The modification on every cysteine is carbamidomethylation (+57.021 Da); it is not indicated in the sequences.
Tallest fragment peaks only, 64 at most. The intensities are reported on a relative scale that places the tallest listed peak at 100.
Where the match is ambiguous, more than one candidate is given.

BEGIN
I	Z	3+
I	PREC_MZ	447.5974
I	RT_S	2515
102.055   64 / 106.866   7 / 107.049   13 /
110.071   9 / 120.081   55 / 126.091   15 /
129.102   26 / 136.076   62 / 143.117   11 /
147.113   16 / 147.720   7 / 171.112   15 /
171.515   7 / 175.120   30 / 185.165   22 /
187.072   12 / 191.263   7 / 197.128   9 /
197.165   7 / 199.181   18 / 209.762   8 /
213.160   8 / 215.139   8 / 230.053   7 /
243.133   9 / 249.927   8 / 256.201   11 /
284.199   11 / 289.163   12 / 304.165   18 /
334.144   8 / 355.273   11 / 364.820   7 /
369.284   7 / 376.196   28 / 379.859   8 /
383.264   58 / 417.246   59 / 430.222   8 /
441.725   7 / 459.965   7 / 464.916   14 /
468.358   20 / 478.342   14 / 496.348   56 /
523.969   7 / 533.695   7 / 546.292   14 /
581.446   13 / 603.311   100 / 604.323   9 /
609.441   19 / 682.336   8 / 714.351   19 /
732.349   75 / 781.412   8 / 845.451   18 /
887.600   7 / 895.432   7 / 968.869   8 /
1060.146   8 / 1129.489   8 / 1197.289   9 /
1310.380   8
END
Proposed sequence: (+42.01)-KLVILEGELER
Estimated probability: 99%
Molecular formula: C60H105N15O19
Mass error: -0.6 ppm
Explained intensity: 58%
Bonds covered: 10 of 10
Order not fixed by the main ion series: none
Labelled peaks: y5 = 603.311, y6 = 732.349, immonium E = 102.055, y3 = 417.246, b3 = 383.264, b4 = 496.348, y1 = 175.120, internal LV-CO = 185.165, a4 = 468.358, y6-H2O = 714.351, b5 = 609.441, y2 = 304.165, y7 = 845.451, b1 = 171.112, y4 = 546.292, b4-H2O = 478.342, internal EG = 187.072, a3 = 355.273, a1 = 143.117, a2 = 256.201, b2 = 284.199, internal LE = 243.133, internal LE-CO = 215.139, internal LV = 213.160

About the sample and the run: Sample origin: Homo sapiens. Proteins were digested with trypsin. Fragmentation mode: HCD.